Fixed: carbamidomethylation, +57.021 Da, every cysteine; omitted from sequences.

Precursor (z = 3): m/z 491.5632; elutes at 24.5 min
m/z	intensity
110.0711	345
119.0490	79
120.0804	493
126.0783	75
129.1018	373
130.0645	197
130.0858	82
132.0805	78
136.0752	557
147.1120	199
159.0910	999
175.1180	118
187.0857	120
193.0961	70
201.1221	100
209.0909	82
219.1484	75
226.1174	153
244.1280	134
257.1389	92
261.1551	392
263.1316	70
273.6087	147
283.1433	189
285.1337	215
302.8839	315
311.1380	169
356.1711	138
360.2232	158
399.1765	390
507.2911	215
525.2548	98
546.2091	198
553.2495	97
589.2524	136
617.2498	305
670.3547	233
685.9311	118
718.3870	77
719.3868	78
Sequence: HFGGM(+15.99)AWYFVNK 0.99
Modified residues: oxidation on M5
Molecular formula: C71H93N17O16S
Calculated mass: 1471.6707 Da
Precursor error: -2.0 ppm
Share of listed intensity explained: 75%
Bonds covered: 9 of 11
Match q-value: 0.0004
From protein: Small ribosomal subunit protein mS22 (Mrps22, Q9CXW2)
Organism: Mus musculus
What each peak is: 147.1120 -> y1 | 261.1551 -> y2 | 360.2232 -> y3 | 507.2911 -> y4 | 670.3547 -> y5 | 285.1337 -> b2 | 399.1765 -> b4 | 546.2091 -> b5 | 273.6087 -> b5^2 | 617.2498 -> b6 | 129.1018 -> y1-H2O | 130.0858 -> y1-NH3 | 244.1280 -> y2-NH3 | 553.2495 -> b6-CH4SO | 257.1389 -> a2 | 589.2524 -> a6 | 283.1433 -> YF-CO internal | 311.1380 -> YF internal | 110.0711 -> immonium H | 120.0804 -> immonium F | 136.0752 -> immonium Y | 159.0910 -> immonium W

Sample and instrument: The sample comes from Mus musculus. Proteins were subjected to digestion with trypsin. Spectra were acquired by HCD fragmentation; the instrument was Q Exactive.